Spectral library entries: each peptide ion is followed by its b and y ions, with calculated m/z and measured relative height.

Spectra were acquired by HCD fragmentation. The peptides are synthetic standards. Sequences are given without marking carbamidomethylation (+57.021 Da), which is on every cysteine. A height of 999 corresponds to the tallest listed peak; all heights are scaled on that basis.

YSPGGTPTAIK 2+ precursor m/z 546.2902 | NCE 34
147.1128; 134 [y1]
251.1026; 94 [b2]
260.1969; 51 [y2]
331.2340; 26 [y3]
421.2425; 999 [y9²⁺]
464.7585; 28 [y10²⁺]
529.3344; 209 [y5]
630.3821; 28 [y6]
687.4036; 142 [y7]
744.4250; 587 [y8]
841.4778; 311 [y9]
928.5098; 30 [y10]

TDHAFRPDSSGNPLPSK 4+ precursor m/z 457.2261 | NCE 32
147.1128; 197 [y1]
166.1024; 14 [y3²⁺]
217.0819; 15 [b2]
234.1448; 330 [y2]
271.1708; 111 [y5²⁺]
331.1976; 999 [y3]
354.1408; 151 [b3]
425.1779; 82 [b4]
444.2816; 43 [y4]
470.7172; 60 [b8²⁺]
514.2332; 58 [b9²⁺]
541.3344; 95 [y5]
557.7493; 77 [b10²⁺]
572.2463; 63 [b5]
586.2599; 363 [b11²⁺]
643.2814; 976 [b12²⁺]
728.3475; 33 [b6]
940.4272; 25 [b8]
1171.5127; 77 [b11]

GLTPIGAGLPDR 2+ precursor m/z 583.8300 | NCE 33
171.1128; 298 [b2]
175.1190; 287 [y1]
272.1605; 149 [b3]
387.1987; 115 [y3]
399.7271; 26 [y8²⁺]
448.2534; 752 [y9²⁺]
498.7773; 199 [y10²⁺]
500.2827; 55 [y4]
557.3042; 266 [y5]
628.3413; 153 [y6]
685.3628; 999 [y7]
798.4468; 276 [y8]
895.4996; 687 [y9]
996.5472; 63 [y10]

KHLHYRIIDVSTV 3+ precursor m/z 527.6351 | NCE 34
110.0706; 222 [imm. H]
118.0863; 735 [y1]
219.1339; 463 [y2]
258.6557; 13 [b4²⁺]
266.1612; 177 [b2]
306.1660; 16 [y3]
379.2452; 130 [b3]
418.2379; 57 [b6²⁺]
474.7800; 63 [b7²⁺]
516.3041; 61 [b4]
531.3220; 155 [b8²⁺]
533.3006; 18 [y9²⁺]
588.8354; 999 [b9²⁺]
638.3697; 466 [b10²⁺]
681.8857; 406 [b11²⁺]
732.4095; 188 [b12²⁺]
835.4686; 19 [b6]
1176.6637; 31 [b9]

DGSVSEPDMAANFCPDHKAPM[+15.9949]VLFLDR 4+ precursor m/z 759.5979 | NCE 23
173.0557; 40 [b2]
175.1190; 38 [y1]
260.0877; 262 [b3]
359.1561; 74 [b4]
446.1881; 44 [b5]
503.7731; 31 [y8²⁺]
518.9414; 5 [y13³⁺]
539.2917; 7 [y9²⁺]
550.2984; 8 [y4]
572.2850; 6 [y14³⁺]
575.2308; 47 [b6]
603.3392; 16 [y10²⁺]
659.3221; 12 [y16³⁺]
671.8687; 49 [y11²⁺]
683.0011; 20 [y17³⁺]
706.6802; 23 [y18³⁺]
750.3604; 78 [y19³⁺]
777.9085; 60 [y13²⁺]
788.7026; 23 [y20³⁺]
821.0535; 999 [y21³⁺]
864.0677; 72 [y22³⁺]
893.0784; 365 [y23³⁺]
926.1013; 68 [y24³⁺]
931.4580; 34 [y15²⁺]
988.4795; 30 [y16²⁺]
1006.5390; 26 [y8]
1023.9980; 47 [y17²⁺]
1059.5166; 45 [y18²⁺]
1077.5762; 11 [y9]
1125.0369; 13 [y19²⁺]
1182.5503; 12 [y20²⁺]
1231.0767; 53 [y21²⁺]

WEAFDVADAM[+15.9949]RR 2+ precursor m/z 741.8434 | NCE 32
175.1190; 566 [y1]
316.1292; 813 [b2]
331.2201; 90 [y2]
368.1819; 33 [y6²⁺]
387.1663; 546 [b3]
417.7162; 999 [y7²⁺]
475.2296; 92 [y8²⁺]
478.2555; 16 [y3]
534.2347; 86 [b4]
548.7639; 87 [y9²⁺]
549.2926; 564 [y4]
584.2824; 572 [y10²⁺]
648.8037; 93 [y11²⁺]
649.2617; 269 [b5]
664.3195; 69 [y5]
735.3566; 53 [y6]
748.3301; 121 [b6]
819.3672; 38 [b7]
834.4250; 86 [y7]
934.3941; 206 [b8]
949.4520; 49 [y8]
1096.5204; 41 [y9]
1167.5575; 62 [y10]
1296.6001; 21 [y11]
1308.5677; 40 [b11]

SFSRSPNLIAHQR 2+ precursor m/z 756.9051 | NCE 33
175.1190; 999 [y1]
235.1077; 255 [b2]
303.1775; 220 [y2]
322.1397; 60 [b3]
440.2365; 265 [y3]
474.7723; 69 [y8²⁺]
478.2408; 529 [b4]
511.2736; 403 [y4]
518.2883; 101 [y9²⁺]
565.2729; 250 [b5]
596.3389; 114 [y10²⁺]
605.8200; 196 [b11²⁺]
624.3576; 258 [y5]
639.8549; 143 [y11²⁺]
669.8493; 280 [b12²⁺]
737.4417; 124 [y6]
776.3686; 119 [b7]
851.4846; 69 [y7]
889.4526; 182 [b8]
948.5374; 981 [y8]
1002.5367; 285 [b9]
1035.5695; 769 [y9]
1073.5739; 587 [b10]
1210.6327; 220 [b11]
1338.6913; 326 [b12]

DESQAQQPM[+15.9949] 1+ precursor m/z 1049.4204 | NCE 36
166.0532; 246 [y1]
245.0768; 321 [b2]
263.1060; 999 [y2]
332.1089; 100 [b3]
391.1646; 58 [y3]
460.1674; 176 [b4]
519.2231; 20 [y4]
531.2045; 377 [b5]
590.2603; 12 [y5]
659.2631; 101 [b6]
787.3217; 84 [b7]

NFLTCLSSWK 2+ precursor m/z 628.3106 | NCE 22
147.1128; 100 [y1]
262.1186; 623 [b2]
333.1921; 21 [y2]
375.2027; 421 [b3]
420.2242; 104 [y3]
476.2504; 149 [b4]
497.7549; 35 [y8²⁺]
507.2562; 314 [y4]
571.2892; 205 [y9²⁺]
620.3402; 175 [y5]
636.2810; 24 [b5]
749.3651; 57 [b6]
780.3709; 328 [y6]
836.3971; 34 [b7]
881.4186; 771 [y7]
994.5026; 999 [y8]

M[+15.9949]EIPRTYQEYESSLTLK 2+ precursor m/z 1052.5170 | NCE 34
147.1128; 975 [y1]
260.1969; 923 [y2]
277.0853; 599 [b2]
361.2445; 999 [y3]
390.1693; 704 [b3]
474.3286; 182 [y4]
518.2501; 121 [b8²⁺]
561.3607; 255 [y5]
582.7713; 492 [b9²⁺]
643.3232; 57 [b5]
648.3926; 280 [y6]
664.3030; 285 [b10²⁺]
728.8243; 289 [b11²⁺]
731.3590; 54 [y12²⁺]
744.3709; 53 [b6]
772.3403; 47 [b12²⁺]
777.4352; 87 [y7]
857.9360; 148 [y14²⁺]
907.4342; 95 [b7]
914.4780; 193 [y15²⁺]
940.4986; 118 [y8]
978.9993; 99 [y16²⁺]
1035.4928; 320 [b8]
1069.5411; 75 [y9]
1164.5354; 581 [b9]
1327.5988; 251 [b10]
1360.6631; 46 [y11]
1456.6414; 332 [b11]
1543.6733; 78 [b12]
1630.7053; 94 [b13]
1714.8646; 54 [y14]
1743.7894; 55 [b14]
1844.8372; 70 [b15]

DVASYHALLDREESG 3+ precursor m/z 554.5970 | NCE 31
163.0713; 46 [y2]
215.1026; 373 [b2]
286.1397; 28 [b3]
292.1139; 5 [y3]
373.1718; 15 [b4]
495.2485; 8 [y9²⁺]
543.2667; 7 [b10²⁺]
563.7780; 426 [y10²⁺]
577.2576; 92 [y5]
621.3173; 8 [b11²⁺]
645.3097; 116 [y11²⁺]
688.8257; 157 [y12²⁺]
692.2845; 181 [y6]
724.3442; 999 [y13²⁺]
744.3311; 15 [b7]
773.8784; 10 [y14²⁺]
805.3687; 261 [y7]
857.4152; 8 [b8]
918.4527; 324 [y8]
989.4898; 480 [y9]
1126.5487; 87 [y10]
1289.6121; 13 [y11]

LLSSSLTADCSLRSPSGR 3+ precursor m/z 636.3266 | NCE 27
175.1190; 9 [y1]
227.1754; 148 [b2]
314.2074; 24 [b3]
488.2715; 10 [b5]
503.2572; 5 [y5]
510.2562; 54 [y9²⁺]
567.7697; 16 [y10²⁺]
603.2882; 61 [y11²⁺]
653.8121; 192 [y12²⁺]
710.3541; 117 [y13²⁺]
753.8701; 140 [y14²⁺]
797.3861; 146 [y15²⁺]
840.9021; 999 [y16²⁺]
859.4744; 78 [y8]
897.4442; 85 [y17²⁺]

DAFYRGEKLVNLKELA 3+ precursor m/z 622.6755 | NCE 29
187.0713; 354 [b2]
203.1390; 499 [y2]
332.1816; 61 [y3]
334.1397; 147 [b3]
450.2816; 61 [y8²⁺]
460.2766; 194 [y4]
484.2352; 116 [b8²⁺]
514.3292; 57 [y9²⁺]
540.7773; 954 [b9²⁺]
573.3607; 167 [y5]
590.3115; 452 [b10²⁺]
647.3329; 165 [b11²⁺]
653.3042; 134 [b5]
687.4036; 659 [y6]
703.8750; 290 [b12²⁺]
766.9434; 220 [y13²⁺]
767.9225; 567 [b13²⁺]
786.4720; 431 [y7]
832.4437; 999 [b14²⁺]
839.3682; 330 [b7]
888.9858; 201 [b15²⁺]
899.5560; 130 [y8]
967.4632; 372 [b8]
1080.5472; 75 [b9]
1179.6157; 45 [b10]

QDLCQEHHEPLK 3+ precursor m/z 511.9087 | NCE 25
147.1128; 201 [y1]
244.0928; 106 [b2]
260.1969; 17 [y2]
312.1792; 55 [y5²⁺]
357.1768; 85 [b3]
357.2496; 193 [y3]
380.7086; 122 [y6²⁺]
445.2299; 157 [y7²⁺]
456.1874; 8 [b7²⁺]
486.2922; 49 [y4]
509.2592; 419 [y8²⁺]
517.2075; 20 [b4]
524.7169; 4 [b8²⁺]
589.2746; 999 [y9²⁺]
623.3511; 86 [y5]
637.7646; 16 [b10²⁺]
645.2661; 4 [b5]
645.8166; 575 [y10²⁺]
694.3066; 101 [b11²⁺]
703.3301; 358 [y11²⁺]
760.4100; 39 [y6]
774.3087; 6 [b6]
889.4526; 15 [y7]
1017.5112; 4 [y8]